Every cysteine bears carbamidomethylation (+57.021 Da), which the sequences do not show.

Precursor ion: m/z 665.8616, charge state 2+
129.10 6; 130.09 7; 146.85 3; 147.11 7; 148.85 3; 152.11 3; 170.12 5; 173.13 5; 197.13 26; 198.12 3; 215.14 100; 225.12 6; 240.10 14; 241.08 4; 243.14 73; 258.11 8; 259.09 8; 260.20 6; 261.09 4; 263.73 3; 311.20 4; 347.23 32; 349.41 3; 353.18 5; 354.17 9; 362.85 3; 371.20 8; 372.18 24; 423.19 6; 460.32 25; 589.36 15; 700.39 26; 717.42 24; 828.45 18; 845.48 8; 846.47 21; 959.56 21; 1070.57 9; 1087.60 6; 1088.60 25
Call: LEELQ(deam)QELSLK (almost certain)
Mods: deamidation on Q5
Calculated monoisotopic mass: 1329.7028 Da
Explained intensity: 82%
Measured neutral mass: 1329.709 Da
Order not shown by the fragments: L1-E2
Interpreted peaks:
129.10  y1-H2O
130.09  y1-NH3
147.11  y1
215.14  a2
225.12  b2-H2O
241.08  EE-H2O internal
243.14  b2
258.11  Q(deam)Q internal
259.09  EE internal
260.20  y2
347.23  y3
354.17  b3-H2O
371.20  LQ(deam)Q internal
372.18  b3
460.32  y4
589.36  y5
700.39  y6-NH3
717.42  y6
828.45  y7-H2O
846.47  y7
959.56  y8
1070.57  y9-H2O
1088.60  y9

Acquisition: Organism of origin: Homo sapiens. Protease for the digest: trypsin. Fragmentation was done with HCD.